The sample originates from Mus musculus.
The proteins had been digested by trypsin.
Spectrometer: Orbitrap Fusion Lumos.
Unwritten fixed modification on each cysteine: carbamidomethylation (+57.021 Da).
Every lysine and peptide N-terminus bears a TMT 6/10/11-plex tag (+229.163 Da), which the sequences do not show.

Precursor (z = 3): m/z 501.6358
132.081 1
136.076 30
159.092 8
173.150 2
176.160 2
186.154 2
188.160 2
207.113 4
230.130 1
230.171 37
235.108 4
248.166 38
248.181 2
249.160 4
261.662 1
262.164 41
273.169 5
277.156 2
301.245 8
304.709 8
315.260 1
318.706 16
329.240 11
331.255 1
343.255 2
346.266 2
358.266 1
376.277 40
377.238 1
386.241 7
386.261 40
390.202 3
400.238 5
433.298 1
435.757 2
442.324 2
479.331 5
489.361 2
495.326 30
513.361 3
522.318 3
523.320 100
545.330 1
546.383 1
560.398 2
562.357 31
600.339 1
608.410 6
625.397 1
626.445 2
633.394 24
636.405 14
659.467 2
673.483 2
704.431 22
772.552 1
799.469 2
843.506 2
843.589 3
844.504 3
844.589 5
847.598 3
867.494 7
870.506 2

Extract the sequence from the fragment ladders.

At charge 3+, a precursor m/z of 501.6358 gives a neutral mass of 1501.886 Da.

y ions, from the C-terminus, starting at water plus a proton (19.018):
y1 376.277: +357.259 = K(+229.16)
y2 562.357: +186.080 = W
y3 633.394: +71.037 = A
y4 704.431: +71.037 = A
y5 867.494: +163.063 = Y
The whole peptide (MH+) lies 635.40 above the last y ion, matching an unresolved gap

The b-ion series, read from the N-terminus, with a start of 1.007 (one proton):
b1 329.240: +328.233 = V with the terminal +229.16
b2 386.261: +57.021 = G
b3 523.320: +137.059 = H
b4 636.405: +113.085 = L/I
b5 799.469: +163.064 = Y
b6 870.506: +71.037 = A
From: last b ion; to: whole peptide (MH+ - H2O); difference: 614.38 = an unresolved gap

Match: VGHLYAAWK, calculated mass 1501.881 Da. Caveat: nothing in these steps tells L from I.

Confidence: very strong
Fragment annotation: b3 at 523.320, b3(2+) at 262.164, b2 at 386.261, y1 at 376.277, cleaved tag at 230.171, y2 at 562.357, Imm-Y at 136.076, a3 at 495.326, y3 at 633.394, y4 at 704.431, b4(2+) at 318.706, b4 at 636.405, b1 at 329.240, a1 at 301.245, Imm-W at 159.092, y5 at 867.494, a4 at 608.410, y2-17(2+) at 273.169, b5(2+) at 400.238, int YA at 235.108, int LY-28 at 249.160, int YA-28 at 207.113, b5 at 799.469, b6(2+) at 435.757, int LY at 277.156, b6 at 870.506, a2 at 358.266, y2-17 at 545.330